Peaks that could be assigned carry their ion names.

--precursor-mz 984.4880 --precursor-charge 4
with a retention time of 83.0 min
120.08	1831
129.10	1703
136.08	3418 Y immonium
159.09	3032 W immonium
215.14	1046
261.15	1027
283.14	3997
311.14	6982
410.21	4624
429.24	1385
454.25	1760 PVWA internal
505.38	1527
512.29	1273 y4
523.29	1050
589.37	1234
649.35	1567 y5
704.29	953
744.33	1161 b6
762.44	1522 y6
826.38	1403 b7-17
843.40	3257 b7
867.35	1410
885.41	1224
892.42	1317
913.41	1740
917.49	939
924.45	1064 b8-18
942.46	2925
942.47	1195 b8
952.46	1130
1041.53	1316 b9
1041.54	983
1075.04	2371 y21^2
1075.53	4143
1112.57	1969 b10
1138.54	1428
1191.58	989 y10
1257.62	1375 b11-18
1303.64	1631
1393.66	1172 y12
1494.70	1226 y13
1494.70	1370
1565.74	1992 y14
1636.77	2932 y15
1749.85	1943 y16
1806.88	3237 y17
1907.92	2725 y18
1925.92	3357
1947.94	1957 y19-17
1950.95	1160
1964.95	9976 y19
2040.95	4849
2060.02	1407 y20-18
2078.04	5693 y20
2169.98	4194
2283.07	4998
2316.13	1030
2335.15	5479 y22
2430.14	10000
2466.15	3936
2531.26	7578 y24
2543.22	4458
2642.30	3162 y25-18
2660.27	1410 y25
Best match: VQDWTNVVVAYEPVWAIGTGLAATSDDAQDIHHSIR (confidence 99%)
Modifications: none; Mass error: -1.4 ppm; Share of listed intensity explained: 48%; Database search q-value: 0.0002; Measured neutral mass: 3933.923 Da; Stretches of unproven order: V1-N6, P13-V14, S25-D26, D27-D30, H33-R36

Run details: The peptides come from proteins digested with trypsin.